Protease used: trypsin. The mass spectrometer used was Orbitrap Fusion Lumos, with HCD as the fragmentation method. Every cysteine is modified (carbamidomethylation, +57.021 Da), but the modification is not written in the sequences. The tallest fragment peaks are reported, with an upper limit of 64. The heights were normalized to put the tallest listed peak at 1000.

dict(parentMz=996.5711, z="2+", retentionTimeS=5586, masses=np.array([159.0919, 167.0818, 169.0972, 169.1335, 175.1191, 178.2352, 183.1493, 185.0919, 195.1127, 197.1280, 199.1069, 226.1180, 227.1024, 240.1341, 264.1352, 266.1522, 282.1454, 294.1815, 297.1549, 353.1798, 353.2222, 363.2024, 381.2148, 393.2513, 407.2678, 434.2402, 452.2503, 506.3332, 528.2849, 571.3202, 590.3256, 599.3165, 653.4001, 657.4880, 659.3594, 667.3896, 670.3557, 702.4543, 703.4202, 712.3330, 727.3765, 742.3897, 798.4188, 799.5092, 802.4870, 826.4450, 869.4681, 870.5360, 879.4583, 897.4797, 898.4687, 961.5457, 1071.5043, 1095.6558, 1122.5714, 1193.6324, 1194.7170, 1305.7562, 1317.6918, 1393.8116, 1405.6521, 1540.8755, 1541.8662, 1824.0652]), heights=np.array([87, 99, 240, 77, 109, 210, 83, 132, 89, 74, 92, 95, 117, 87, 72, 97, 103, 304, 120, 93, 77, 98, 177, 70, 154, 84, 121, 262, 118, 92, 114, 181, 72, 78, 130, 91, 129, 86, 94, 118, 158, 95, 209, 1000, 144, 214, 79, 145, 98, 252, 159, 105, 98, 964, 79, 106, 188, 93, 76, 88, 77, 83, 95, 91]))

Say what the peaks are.
- 294.1815: y2+
- 393.2513: y3+
- 506.3332: y4+
- 702.4543: y6+
- 799.5092: y7+
- 870.5360: y8+
- 1095.6558: y10+
- 1194.7170: y11+
- 1393.8116: y13+
- 1540.8755: y14+
- 1824.0652: y17+
- 169.0972: b2+
- 266.1522: b3+
- 353.1798: b4+
- 452.2503: b5+
- 599.3165: b6+
- 670.3557: b7+
- 798.4188: b8+
- 897.4797: b9+
- 1193.6324: b12+
- 1305.7562: y12-NH3+
- 434.2402: b5-H2O+
- 879.4583: b9-H2O+
- 571.3202: a6+
- 167.0818: PS-H2O internal
- 169.1335: VP-CO internal
- 185.0919: PS internal
- 195.1127: PP internal
- 197.1280: VP internal
- 226.1180: PQ internal
- 264.1352: PPS-H2O internal
- 282.1454: PPS internal
- 297.1549: PQA internal
- 381.2148: PPSV internal
- 407.2678: PPVL internal
- 528.2849: PPSVF internal
- 590.3256: PQAPPV internal
- 653.4001: PPVLVF internal
- 1541.8662: y14+ M+1

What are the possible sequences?
APPSVFAQVPQAPPVLVFK [0.99]

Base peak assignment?
It is y7+ at m/z 799.5092: the last 7 residues (PPVLVFK), charge 1+.

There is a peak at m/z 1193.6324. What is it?
That's b12+ at m/z 1193.6324, in other words the first 12 residues (APPSVFAQVPQA), charge 1+.

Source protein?
Aspartate aminotransferase, cytoplasmic (Got1, P05201), residues 2 to 20.